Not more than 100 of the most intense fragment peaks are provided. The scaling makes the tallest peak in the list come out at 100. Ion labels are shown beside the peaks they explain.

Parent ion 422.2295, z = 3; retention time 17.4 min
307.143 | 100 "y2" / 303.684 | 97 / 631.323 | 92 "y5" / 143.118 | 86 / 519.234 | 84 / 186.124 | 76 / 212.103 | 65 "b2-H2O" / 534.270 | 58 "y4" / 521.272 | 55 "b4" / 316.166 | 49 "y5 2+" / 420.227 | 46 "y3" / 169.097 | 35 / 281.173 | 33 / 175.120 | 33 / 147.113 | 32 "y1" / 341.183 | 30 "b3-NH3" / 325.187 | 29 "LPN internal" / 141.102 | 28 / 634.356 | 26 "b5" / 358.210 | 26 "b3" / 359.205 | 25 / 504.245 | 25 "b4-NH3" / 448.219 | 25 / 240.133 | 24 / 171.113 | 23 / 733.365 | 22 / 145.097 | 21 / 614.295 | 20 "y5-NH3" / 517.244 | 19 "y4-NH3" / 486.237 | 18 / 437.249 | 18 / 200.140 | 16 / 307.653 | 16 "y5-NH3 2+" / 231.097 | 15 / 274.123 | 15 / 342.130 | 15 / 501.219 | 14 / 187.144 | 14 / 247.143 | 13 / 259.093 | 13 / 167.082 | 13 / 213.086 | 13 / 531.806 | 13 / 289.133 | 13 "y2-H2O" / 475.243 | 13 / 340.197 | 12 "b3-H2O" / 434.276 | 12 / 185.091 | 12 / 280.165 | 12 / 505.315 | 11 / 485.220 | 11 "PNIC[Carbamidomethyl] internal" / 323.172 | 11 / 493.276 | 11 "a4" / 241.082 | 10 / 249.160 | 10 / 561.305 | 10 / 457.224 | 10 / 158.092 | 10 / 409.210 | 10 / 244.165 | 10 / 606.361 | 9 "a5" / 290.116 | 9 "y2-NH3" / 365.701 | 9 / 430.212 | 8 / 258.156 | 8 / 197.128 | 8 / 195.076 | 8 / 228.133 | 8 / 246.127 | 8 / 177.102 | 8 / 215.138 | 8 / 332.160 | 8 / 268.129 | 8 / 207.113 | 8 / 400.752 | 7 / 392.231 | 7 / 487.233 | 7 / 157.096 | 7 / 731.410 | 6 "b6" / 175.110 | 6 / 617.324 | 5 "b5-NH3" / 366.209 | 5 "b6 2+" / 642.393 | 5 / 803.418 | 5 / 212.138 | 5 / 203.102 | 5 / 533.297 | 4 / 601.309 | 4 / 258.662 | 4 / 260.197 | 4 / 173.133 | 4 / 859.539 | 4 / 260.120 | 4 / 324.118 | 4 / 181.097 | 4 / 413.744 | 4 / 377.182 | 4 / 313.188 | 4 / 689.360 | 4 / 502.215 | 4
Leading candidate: [Carbamidomethyl]-TAKYLPNIC[Carbamidomethyl]K
Confidence: 55%
Competing matches: TAK[Carbamidomethyl]YLPNIC[Carbamidomethyl]K (15%)
Precursor neutral mass: 1263.667 Da

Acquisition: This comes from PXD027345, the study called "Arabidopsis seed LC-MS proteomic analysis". Material from Arabidopsis thaliana was analysed. The sample: strain: Columbia-0; material: germinating seeds; genotype: wild type; extract: total protein, chloroform/methanol precipitation, tryptic digest. Proteolysis was carried out with trypsin. Note that the data were acquired on Q Exactive HF with HCD fragmentation.